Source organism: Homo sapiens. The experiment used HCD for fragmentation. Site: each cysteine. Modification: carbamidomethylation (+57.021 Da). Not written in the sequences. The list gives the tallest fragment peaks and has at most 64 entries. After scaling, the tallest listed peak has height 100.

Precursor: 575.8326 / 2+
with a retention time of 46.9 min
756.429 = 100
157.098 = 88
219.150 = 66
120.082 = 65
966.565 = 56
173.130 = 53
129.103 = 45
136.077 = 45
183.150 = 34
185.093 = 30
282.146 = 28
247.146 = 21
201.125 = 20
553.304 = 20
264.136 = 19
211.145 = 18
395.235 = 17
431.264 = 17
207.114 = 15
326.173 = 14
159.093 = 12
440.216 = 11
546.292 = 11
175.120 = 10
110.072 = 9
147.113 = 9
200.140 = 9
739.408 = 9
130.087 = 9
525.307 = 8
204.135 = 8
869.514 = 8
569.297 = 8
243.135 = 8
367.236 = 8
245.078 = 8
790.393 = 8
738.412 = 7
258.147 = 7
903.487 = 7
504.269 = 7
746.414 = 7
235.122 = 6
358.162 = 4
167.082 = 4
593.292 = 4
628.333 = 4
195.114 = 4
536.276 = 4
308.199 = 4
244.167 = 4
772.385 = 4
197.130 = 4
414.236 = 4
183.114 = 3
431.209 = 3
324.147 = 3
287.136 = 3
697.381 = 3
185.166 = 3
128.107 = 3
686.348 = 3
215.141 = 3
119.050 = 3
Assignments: {"y1": 147.113, "y2": 204.135, "y4": 431.264, "y5": 546.292, "y7": 756.429, "y8": 869.514, "y9": 966.565, "b2": 185.093, "b3": 282.146, "b4": 395.235, "y1-18": 129.103, "y1-17": 130.087, "y4-17": 414.236, "y7-18": 738.412, "y7-17": 739.408, "b2-18": 167.082, "b3-18": 264.136, "a2": 157.098, "a4": 367.236, "int(PL-28)": 183.150, "int(PP)": 195.114, "int(PL)": 211.145, "int(PPL)": 308.199, "int(PLD)": 326.173, "int(PLDN)": 440.216, "int(PLDNL)": 553.304}
Likeliest peptide: SPPLPLDNLGK
Match confidence: secure, 99%
Molecular formula: C52H87N13O16
Cleavages seen: 7 of 10
Protein: Polyunsaturated fatty acid lipoxygenase ALOX15B (ALOX15B, O15296)
Protein positions: 33-43
Organism: Homo sapiens
Residues whose order the peaks leave open: S1-P2, P5-L6, N8-L9